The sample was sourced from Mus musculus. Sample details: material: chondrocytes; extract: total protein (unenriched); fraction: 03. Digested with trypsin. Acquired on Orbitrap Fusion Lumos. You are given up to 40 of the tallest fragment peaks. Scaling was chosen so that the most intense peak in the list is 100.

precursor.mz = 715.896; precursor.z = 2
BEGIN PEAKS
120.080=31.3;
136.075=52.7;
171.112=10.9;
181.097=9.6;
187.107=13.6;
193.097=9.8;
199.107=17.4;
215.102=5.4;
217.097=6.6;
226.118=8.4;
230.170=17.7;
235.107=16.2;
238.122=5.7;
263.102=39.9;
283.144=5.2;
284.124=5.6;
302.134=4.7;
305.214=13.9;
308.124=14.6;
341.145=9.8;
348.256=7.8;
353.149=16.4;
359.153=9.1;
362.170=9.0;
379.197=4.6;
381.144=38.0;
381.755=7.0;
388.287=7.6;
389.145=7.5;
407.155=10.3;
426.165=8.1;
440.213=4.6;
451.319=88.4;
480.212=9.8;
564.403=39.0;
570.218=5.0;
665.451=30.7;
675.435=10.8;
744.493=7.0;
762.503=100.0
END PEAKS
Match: FDVSGYPTIK(tmtpro) 50%; FDVSGYPTLK(tmtpro) 50%
Mass alone cannot separate the I and L versions.
Peak identities (first sequence):
120.08: F immonium
136.08: Y immonium
171.11: internal PT-CO
181.10: internal PT-H2O
187.11: internal VS
199.11: internal PT
215.10: internal DV
235.11: a2
263.10: b2
284.12: internal DVS-H2O
302.13: internal DVS
305.21: cleaved tag
308.12: internal SGY
359.15: internal DVSG
362.17: b3
451.32: y1
564.40: y2
665.45: y3
744.49: y4-H2O
762.50: y4